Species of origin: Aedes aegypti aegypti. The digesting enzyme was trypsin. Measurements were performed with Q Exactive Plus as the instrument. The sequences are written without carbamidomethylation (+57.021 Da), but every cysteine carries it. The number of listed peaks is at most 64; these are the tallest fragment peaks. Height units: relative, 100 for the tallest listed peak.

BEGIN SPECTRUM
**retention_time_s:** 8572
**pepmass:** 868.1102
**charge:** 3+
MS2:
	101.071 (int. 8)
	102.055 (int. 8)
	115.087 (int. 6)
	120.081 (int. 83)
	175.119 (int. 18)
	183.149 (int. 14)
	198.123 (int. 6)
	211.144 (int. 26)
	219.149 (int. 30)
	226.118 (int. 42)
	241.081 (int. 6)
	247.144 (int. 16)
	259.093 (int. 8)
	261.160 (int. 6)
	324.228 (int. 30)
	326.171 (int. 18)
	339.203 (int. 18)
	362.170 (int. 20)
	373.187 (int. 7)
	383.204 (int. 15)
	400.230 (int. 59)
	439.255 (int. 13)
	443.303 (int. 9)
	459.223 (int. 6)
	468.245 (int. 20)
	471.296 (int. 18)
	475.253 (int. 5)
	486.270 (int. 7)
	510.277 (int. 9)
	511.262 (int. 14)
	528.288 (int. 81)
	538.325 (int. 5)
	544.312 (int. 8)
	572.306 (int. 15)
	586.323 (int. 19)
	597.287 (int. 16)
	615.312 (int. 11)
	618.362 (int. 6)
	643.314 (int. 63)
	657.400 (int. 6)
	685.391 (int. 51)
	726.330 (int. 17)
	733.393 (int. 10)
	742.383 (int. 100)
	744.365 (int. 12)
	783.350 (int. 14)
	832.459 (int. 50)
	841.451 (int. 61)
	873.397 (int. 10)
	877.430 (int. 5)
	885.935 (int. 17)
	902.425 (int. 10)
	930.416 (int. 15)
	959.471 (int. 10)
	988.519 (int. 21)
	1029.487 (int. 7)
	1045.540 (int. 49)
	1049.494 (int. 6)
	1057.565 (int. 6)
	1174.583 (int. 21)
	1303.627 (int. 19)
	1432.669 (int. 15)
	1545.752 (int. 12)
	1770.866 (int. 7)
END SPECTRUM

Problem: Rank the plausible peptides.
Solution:
- FVDPLLFPQLEEEGFVVDQPQR: 99%

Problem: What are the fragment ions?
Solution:
* 175.12 = y1
* 400.23 = y3
* 528.29 = y4
* 643.31 = y5
* 742.38 = y6
* 841.45 = y7
* 988.52 = y8
* 1045.54 = y9
* 1174.58 = y10
* 1303.63 = y11
* 1432.67 = y12
* 1545.75 = y13
* 1770.87 = y15
* 885.94 = y15++
* 959.47 = y16++
* 247.14 = b2
* 362.17 = b3
* 459.22 = b4
* 572.31 = b5
* 685.39 = b6
* 832.46 = b7
* 1057.57 = b9
* 383.20 = y3-NH3
* 510.28 = y4-H2O
* 511.26 = y4-NH3
* 219.15 = a2
* 544.31 = a5
* 657.40 = a6
* 183.15 = PL-CO internal
* 198.12 = PQ-CO internal
* 211.14 = PL internal
* 226.12 = PQ internal
* 241.08 = EE-H2O internal
* 259.09 = EE internal
* 261.16 = LF internal
* 324.23 = PLL internal
* 326.17 = DPL internal
* 339.20 = PQL internal
* 373.19 = FPQ internal
* 439.26 = DPLL internal
* 468.25 = PQLE internal
* 471.30 = PLLF internal
* 486.27 = LFPQ internal
* 597.29 = PQLEE internal
* 726.33 = PQLEEE internal
* 101.07 = imm Q
* 102.06 = imm E
* 120.08 = imm F

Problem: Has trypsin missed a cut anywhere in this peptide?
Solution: There are none.

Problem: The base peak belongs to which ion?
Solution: m/z 742.383, ion y6, the last 6 residues (VDQPQR), charge 1+.

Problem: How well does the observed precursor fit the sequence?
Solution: We calculate m/z 868.1111, so the error is -1.0 ppm.